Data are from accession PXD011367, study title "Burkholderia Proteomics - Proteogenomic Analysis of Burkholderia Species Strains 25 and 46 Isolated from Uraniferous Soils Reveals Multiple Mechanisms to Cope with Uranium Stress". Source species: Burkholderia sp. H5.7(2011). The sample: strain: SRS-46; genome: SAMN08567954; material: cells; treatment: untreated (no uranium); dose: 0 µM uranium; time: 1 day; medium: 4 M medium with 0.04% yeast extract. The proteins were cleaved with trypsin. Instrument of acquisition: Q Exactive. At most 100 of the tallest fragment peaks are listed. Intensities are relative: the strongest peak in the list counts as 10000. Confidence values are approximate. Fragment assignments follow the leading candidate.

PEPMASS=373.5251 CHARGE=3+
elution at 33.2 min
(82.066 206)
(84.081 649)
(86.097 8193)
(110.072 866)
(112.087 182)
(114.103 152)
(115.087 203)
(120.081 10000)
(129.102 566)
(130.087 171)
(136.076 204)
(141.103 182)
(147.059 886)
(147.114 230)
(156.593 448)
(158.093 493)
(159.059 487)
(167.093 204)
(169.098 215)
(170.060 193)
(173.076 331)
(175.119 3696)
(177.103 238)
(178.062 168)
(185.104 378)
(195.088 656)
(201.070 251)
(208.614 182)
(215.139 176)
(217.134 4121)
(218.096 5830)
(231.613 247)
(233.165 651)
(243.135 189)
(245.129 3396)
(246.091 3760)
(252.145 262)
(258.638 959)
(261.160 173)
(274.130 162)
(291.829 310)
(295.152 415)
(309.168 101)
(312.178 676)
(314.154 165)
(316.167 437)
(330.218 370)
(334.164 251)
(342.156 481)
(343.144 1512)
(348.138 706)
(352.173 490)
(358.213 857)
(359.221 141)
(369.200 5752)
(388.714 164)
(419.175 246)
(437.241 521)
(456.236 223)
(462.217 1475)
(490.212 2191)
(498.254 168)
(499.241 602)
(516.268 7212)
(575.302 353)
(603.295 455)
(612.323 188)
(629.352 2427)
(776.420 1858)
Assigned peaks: 86.097 is immonium L/I, 110.072 is immonium H, 112.087 is immonium R-NH3, 120.081 is immonium F, 141.103 is AP-CO internal, 147.059 is a1+, 156.593 is y2++, 158.093 is y1-NH3+, 167.093 is GH-CO internal, 169.098 is AP internal, 175.119 is y1+, 185.104 is y3++, 195.088 is GH internal, 217.134 is PF-CO internal, 218.096 is a2+, 233.165 is FI-CO internal, 245.129 is PF internal, 246.091 is b2+, 258.638 is y4++, 261.160 is FI internal, 291.829 is y7+++, 295.152 is y2-NH3+, 312.178 is y2+, 316.167 is APF internal, 342.156 is FGH internal, 343.144 is b3+, 352.173 is y3-NH3+, 358.213 is PFI internal, 369.200 is y3+, 388.714 is y6++, 437.241 is y7++, 462.217 is a4+, 490.212 is b4+, 498.254 is y4-H2O+, 499.241 is y4-NH3+, 516.268 is y4+, 575.302 is a5+, 603.295 is b5+, 612.323 is y5-NH3+, 629.352 is y5+, 776.420 is y6+
Best hit: (+43.01)-MAPFIFGHR
Conf.: 0.85
Modified residues: carbamylation on the N-terminus
Calculated monoisotopic mass: 1117.5491 Da
Share of listed intensity explained: 91%
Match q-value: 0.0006
Measured neutral mass: 1117.553 Da